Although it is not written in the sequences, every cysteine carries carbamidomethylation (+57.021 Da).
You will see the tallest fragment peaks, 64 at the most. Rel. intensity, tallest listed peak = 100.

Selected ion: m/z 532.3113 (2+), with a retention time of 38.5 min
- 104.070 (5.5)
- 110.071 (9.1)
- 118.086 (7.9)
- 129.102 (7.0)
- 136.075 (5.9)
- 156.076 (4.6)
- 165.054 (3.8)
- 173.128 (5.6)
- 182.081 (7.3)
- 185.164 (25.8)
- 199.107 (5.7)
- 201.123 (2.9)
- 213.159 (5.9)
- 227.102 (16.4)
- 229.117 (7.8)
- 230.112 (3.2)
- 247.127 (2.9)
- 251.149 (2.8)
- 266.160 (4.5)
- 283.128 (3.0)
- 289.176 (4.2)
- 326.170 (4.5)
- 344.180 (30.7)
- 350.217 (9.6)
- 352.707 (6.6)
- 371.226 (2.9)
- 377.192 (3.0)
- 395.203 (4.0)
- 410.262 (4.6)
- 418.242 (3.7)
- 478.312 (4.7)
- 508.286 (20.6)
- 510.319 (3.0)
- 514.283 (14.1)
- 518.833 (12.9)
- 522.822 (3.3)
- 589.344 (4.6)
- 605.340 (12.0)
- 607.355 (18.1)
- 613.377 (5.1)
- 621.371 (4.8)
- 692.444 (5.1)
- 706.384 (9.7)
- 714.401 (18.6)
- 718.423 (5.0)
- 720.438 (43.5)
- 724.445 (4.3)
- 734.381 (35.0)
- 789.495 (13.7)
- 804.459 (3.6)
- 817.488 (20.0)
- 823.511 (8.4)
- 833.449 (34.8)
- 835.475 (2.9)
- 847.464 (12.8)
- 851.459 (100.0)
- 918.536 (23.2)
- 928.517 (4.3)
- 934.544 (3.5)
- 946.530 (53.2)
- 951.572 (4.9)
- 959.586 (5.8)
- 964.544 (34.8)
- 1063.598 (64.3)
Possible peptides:
1. VLHKELPEV	0.99
Mods: none | Elemental formula: C49H82N12O14 | Precursor error: +0.7 ppm | Explained intensity: 66% | Bond coverage: 8 of 8 | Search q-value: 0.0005 | From protein: Monoglyceride lipase (MGLL, Q99685) | Protein positions: 270-278 | Observed mass: 1062.608 Da
Interpreted peaks:
118.086	y1
247.127	y2
344.180	y3
714.401	y6
851.459	y7
964.544	y8
213.159	b2
350.217	b3
478.312	b4
607.355	b5
720.438	b6
817.488	b7
946.530	b8
229.117	y2-H2O
326.170	y3-H2O
833.449	y7-H2O
589.344	b5-H2O
928.517	b8-H2O
185.164	a2
692.444	a6
789.495	a7
918.536	a8
199.107	internal PE-CO
227.102	internal PE
251.149	internal LH
266.160	internal HK
371.226	internal KEL
377.192	internal HKE-H2O
395.203	internal HKE
508.286	internal LHKE
110.071	imm. H

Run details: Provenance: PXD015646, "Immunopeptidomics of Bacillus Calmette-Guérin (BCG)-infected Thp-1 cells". Recorded for this sample: organism: Homo sapiens infected with Mycobacterium bovis BCG; strain: THP-1; material: macrophage-like cells (PMA-differentiated); treatment: infection with BCG-GFP; extract: HLA class I-bound peptides (W6/32 immunoprecipitation); fraction: pooled odd HPLC fractions. Data were acquired on peptides that had not been treated with a protease. The data come from Orbitrap Fusion Lumos.